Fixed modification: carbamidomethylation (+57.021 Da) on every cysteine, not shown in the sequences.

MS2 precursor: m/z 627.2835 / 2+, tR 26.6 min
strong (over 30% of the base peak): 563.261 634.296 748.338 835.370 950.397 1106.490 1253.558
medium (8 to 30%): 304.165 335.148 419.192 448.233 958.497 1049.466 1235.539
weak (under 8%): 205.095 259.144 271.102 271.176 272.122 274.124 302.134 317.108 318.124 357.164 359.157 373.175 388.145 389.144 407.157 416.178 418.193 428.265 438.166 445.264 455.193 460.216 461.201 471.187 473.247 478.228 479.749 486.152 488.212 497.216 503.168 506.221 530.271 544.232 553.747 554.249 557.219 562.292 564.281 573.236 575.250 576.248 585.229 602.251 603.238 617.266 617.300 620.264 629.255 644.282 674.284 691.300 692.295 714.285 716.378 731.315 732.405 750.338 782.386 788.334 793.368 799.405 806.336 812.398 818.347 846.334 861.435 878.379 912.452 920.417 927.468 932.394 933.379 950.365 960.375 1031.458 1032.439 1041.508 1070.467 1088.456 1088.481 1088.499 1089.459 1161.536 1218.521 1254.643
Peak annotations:
  335.15 y2
  448.23 y3
  563.26 y4
  634.30 y5
  748.34 y6
  835.37 y7
  418.19 y7 2+
  950.40 y8
  1049.47 y9
  1106.49 y10
  553.75 y10 2+
  205.10 b2
  304.17 b3
  419.19 b4
  506.22 b5
  620.26 b6
  691.30 b7
  806.34 b8
  318.12 y2-NH3
  617.27 y5-NH3
  731.32 y6-NH3
  818.35 y7-NH3
  932.39 y8-H2O
  933.38 y8-NH3
  1031.46 y9-H2O
  1032.44 y9-NH3
  1088.48 y10-H2O
  1089.46 y10-NH3
  488.21 b5-H2O
  602.25 b6-H2O
  603.24 b6-NH3
  478.23 a5
  1253.56 parent
  272.12 internal GVD
  274.12 internal IC
  302.13 internal VDS
  317.11 internal DSN
  359.16 internal GVDS
  388.15 internal DSNA
  416.18 internal VDSN
  554.25 y10 2+ M+1
Best hit: FGVDSNADICR (prob. 0.99)
PTMs: only the fixed ones; Calculated mass: 1252.5506 Da; Mass error: +1.4 ppm; Source protein: Ribonucleoside-diphosphate reductase subunit beta (CCNA_00261, A0A0H3C4U9); Residues: 147-157; Organism: Caulobacter vibrioides; Termini: one end was not made by the enzyme; Order not shown by the fragments: C10-R11

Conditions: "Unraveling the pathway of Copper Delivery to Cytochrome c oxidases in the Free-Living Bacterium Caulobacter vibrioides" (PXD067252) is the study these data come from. The sample material stems from Caulobacter vibrioides NA1000. Experimental condition: strain: NA1000; material: whole cells. Digestion was done with trypsin. Data were collected on timsTOF Pro.